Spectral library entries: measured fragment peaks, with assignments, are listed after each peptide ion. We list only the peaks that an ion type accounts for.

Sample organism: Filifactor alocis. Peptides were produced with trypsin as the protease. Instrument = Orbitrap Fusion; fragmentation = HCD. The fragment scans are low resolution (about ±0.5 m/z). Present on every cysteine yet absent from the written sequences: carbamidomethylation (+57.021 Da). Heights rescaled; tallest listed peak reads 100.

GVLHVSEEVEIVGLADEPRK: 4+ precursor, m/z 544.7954
[358.1, 41] "y6++"
[400.4, 32] "y3"
[443.3, 51] "y8++"
[492.7, 53] "y9++"
[506.2, 27] "b5"
[529.4, 34] "y4"
[549.4, 57] "y10++"
[614.1, 41] "y11++"
[644.3, 33] "y5"
[645.2, 13] "y5 13C"
[715.3, 73] "y6"
[716.3, 25] "y6 13C"
[722.4, 15] "b7"
[828.3, 18] "y7"
[851.3, 100] "b8"
[852.3, 55] "b8 13C"
[885.4, 66] "y8"
[886.3, 28] "y8 13C"
[950.5, 20] "b9"
[984.4, 19] "y9"
[1079.4, 26] "b10"
Assignment confidence: 0.99